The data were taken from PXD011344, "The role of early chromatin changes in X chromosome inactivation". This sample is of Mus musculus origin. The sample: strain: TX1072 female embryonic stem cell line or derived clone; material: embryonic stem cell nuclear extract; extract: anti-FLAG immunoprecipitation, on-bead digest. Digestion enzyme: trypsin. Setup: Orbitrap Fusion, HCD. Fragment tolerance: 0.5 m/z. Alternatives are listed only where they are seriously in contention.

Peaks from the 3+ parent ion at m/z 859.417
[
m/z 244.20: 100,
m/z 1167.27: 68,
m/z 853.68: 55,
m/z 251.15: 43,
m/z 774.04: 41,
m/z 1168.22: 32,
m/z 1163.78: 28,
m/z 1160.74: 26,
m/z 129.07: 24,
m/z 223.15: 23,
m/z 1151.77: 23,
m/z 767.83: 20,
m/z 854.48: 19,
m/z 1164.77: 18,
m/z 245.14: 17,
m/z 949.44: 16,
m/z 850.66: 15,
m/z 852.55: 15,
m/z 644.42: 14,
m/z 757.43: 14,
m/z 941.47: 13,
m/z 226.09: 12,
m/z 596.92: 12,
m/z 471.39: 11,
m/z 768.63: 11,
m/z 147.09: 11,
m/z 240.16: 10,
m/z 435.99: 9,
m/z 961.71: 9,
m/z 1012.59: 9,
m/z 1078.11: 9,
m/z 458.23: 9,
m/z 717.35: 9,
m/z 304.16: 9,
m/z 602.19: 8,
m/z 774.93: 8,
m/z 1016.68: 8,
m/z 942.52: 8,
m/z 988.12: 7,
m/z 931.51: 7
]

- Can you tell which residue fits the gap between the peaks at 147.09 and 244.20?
  The difference is 97.11, which corresponds to proline (P), residue mass 97.05.

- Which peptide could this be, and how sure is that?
  HLATGNYLAAEENPSYKGDVSDPK [99%]

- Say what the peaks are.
  y2 = 244.20, b22++ = 1167.27, prec-H2O+++ = 853.68, b2 = 251.15, y14-H2O++ = 774.04, y22++ = 1163.78, y1-H2O = 129.07, a2 = 223.15, b8-H2O = 852.55, b7 = 757.43, b9 = 941.47, y2-H2O = 226.09, y11++ = 596.92, b9++ = 471.39, y1 = 147.09, b8++ = 435.99, b10 = 1012.59, y7 = 717.35, b3-H2O = 304.16, b19++ = 1016.68, b9 iso1 = 942.52

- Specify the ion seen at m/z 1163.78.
  m/z 1163.78 is identified as y22++, representing the last 22 residues (ATGNYLAAEENPSYKGDVSDPK), charge 2+.